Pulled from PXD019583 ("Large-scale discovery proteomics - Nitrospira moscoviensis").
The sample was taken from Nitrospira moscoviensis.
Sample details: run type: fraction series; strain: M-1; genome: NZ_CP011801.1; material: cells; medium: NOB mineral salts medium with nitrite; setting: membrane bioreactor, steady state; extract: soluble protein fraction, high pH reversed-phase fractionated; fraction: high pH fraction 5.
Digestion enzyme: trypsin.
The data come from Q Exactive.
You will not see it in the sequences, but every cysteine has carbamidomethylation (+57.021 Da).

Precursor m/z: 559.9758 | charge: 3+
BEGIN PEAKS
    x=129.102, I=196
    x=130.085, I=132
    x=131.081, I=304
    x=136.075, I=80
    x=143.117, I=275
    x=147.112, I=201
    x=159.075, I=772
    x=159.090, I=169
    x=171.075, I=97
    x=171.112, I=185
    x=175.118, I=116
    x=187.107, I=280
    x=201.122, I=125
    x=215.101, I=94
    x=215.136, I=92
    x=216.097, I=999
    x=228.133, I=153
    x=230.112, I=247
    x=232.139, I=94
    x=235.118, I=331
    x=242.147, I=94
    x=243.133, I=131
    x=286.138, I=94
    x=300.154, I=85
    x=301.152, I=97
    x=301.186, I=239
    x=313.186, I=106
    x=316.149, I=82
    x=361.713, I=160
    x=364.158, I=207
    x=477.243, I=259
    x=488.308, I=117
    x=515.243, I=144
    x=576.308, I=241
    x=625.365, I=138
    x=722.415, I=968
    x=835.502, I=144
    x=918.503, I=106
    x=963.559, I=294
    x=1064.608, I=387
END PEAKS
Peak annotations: 147.112 [y1] | 488.308 [y4] | 625.365 [y5] | 313.186 [y5^2] | 722.415 [y6] | 361.713 [y6^2] | 835.502 [y7] | 963.559 [y9] | 1064.608 [y10] | 159.075 [b2] | 216.097 [b3] | 515.243 [b6] | 129.102 [y1-H2O] | 130.085 [y1-NH3] | 131.081 [a2] | 143.117 [int GL-CO] | 171.112 [int GL] | 187.107 [int DV-CO] | 201.122 [int VT] | 215.101 [int DV] | 228.133 [int GGL] | 230.112 [int TGA] | 235.118 [int PH] | 242.147 [int GLA] | 243.133 [int EL] | 286.138 [int ADV] | 300.154 [int LAD] | 316.149 [int DVT] | 364.158 [int PHE] | 477.243 [int LPHE] | 576.308 [int PHELV]
Proposed sequence: TGGLADVTGALPHELVK
How sure: 99%
Other candidates: none found
Mods: none
Formula: C74H124N20O24
Calculated mass: 1676.9097 Da
Error: -2.5 ppm
Share of listed intensity explained: 88%
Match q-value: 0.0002
Precursor neutral mass: 1676.906 Da
Order not fixed by the main ion series: T1-G2, L4-D6, G9-A10, E14-V16